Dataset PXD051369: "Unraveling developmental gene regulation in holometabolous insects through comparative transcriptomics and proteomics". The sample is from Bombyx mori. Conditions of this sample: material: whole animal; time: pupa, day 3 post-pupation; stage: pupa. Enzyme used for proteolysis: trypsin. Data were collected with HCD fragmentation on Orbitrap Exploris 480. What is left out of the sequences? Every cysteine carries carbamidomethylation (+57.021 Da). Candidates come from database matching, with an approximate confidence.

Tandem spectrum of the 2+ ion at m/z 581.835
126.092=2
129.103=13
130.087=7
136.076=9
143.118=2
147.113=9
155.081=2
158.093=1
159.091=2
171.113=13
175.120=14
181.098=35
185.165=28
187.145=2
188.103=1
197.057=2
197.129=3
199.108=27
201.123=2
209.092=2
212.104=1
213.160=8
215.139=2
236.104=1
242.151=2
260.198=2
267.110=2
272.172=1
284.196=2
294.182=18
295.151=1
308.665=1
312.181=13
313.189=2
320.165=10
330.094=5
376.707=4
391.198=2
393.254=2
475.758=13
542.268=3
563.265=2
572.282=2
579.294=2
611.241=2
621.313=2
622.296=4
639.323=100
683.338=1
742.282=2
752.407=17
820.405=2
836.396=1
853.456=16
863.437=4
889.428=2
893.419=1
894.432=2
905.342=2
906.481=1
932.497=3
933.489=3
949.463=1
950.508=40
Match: VLPTIPTEHR
Posterior probability: 99%
Other contenders: none found
Formula: C52H87N15O15 | Bonds covered: 7 of 9 | Order taken from the database: V1-L2, T7-E8
Fragment ions:
126.092=2 [?]
129.103=13 [?]
130.087=7 [?]
136.076=9 [?]
143.118=2 [?]
147.113=9 [?]
155.081=2 [?]
158.093=1 [y1-NH3]
159.091=2 [?]
171.113=13 [PT-CO internal]
175.120=14 [y1]
181.098=35 [PT-H2O internal]
185.165=28 [a2]
187.145=2 [TI-CO internal]
188.103=1 [?]
197.057=2 [?]
197.129=3 [TI-H2O internal]
199.108=27 [PT internal]
201.123=2 [?]
209.092=2 [?]
212.104=1 [?]
213.160=8 [b2]
215.139=2 [TI internal]
236.104=1 [?]
242.151=2 [?]
260.198=2 [?]
267.110=2 [EH internal]
272.172=1 [?]
284.196=2 [?]
294.182=18 [?]
295.151=1 [y2-NH3]
308.665=1 [?]
312.181=13 [y2]
313.189=2 [?]
320.165=10 [y5++]
330.094=5 [?]
376.707=4 [y6++]
391.198=2 [?]
393.254=2 [b4-H2O]
475.758=13 [y8++]
542.268=3 [y4]
563.265=2 [?]
572.282=2 [?]
579.294=2 [?]
611.241=2 [?]
621.313=2 [y5-H2O]
622.296=4 [y5-NH3]
639.323=100 [y5]
683.338=1 [?]
742.282=2 [?]
752.407=17 [y6]
820.405=2 [?]
836.396=1 [?]
853.456=16 [y7]
863.437=4 [?]
889.428=2 [?]
893.419=1 [?]
894.432=2 [?]
905.342=2 [?]
906.481=1 [?]
932.497=3 [y8-H2O]
933.489=3 [y8-NH3]
949.463=1 [?]
950.508=40 [y8]